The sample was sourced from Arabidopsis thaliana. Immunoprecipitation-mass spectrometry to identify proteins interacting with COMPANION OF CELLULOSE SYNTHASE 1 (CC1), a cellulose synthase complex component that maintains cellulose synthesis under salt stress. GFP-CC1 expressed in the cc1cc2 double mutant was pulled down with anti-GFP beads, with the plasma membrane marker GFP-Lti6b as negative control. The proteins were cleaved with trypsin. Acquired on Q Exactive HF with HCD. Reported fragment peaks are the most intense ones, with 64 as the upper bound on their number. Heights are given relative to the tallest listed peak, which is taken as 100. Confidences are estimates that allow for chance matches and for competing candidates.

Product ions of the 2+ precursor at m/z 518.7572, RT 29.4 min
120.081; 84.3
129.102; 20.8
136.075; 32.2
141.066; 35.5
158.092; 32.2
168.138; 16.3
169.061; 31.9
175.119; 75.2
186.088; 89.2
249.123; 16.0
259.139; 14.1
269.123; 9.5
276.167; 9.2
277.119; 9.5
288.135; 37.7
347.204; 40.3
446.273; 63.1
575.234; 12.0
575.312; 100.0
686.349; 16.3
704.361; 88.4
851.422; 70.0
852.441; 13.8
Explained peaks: 175.12 -> y1 | 276.17 -> y2 | 347.20 -> y3 | 446.27 -> y4 | 575.31 -> y5 | 704.36 -> y6 | 851.42 -> y7 | 186.09 -> b2 | 259.14 -> y2-NH3 | 686.35 -> y6-H2O | 169.06 -> b2-NH3 | 158.09 -> a2 | 249.12 -> internal FE-CO | 277.12 -> internal FE | 120.08 -> F immonium
Hits:
* ANFEEVATR [secure]
Mods: none
Theoretical neutral mass: 1035.4985 Da
Explained intensity: 81%
Bond coverage: 7 of 8
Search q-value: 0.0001
Organism: Arabidopsis thaliana